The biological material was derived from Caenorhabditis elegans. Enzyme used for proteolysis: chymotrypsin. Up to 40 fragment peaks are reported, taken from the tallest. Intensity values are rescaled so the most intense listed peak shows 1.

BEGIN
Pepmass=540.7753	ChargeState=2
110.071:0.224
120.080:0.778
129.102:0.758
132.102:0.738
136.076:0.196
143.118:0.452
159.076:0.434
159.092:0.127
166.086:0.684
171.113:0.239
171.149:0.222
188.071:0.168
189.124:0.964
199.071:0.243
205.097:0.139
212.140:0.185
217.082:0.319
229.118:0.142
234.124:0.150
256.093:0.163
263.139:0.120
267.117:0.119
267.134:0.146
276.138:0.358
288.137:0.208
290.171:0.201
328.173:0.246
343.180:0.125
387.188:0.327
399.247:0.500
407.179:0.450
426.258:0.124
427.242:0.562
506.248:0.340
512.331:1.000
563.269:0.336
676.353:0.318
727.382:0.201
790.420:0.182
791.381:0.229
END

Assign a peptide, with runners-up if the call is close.
1. M(+15.99)KMVGLDTGL: 90%
2. MKM(+15.99)VGLDTGL: 5%
The site of the modification is ambiguous.

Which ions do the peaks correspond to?
189.124 -> y2, 132.102 -> y1, 407.179 -> b3, 276.138 -> b2, 506.248 -> b4, 563.269 -> b5, 387.188 -> y4-H2O, 676.353 -> b6, 171.113 -> y2-H2O, 791.381 -> b7, 288.137 -> int. MVG, 727.382 -> b7-CH4SO, 290.171 -> y3, 212.140 -> b2-CH4SO, 343.180 -> b3-CH4SO

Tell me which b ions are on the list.
b2, b3, b4, b5, b6 and b7.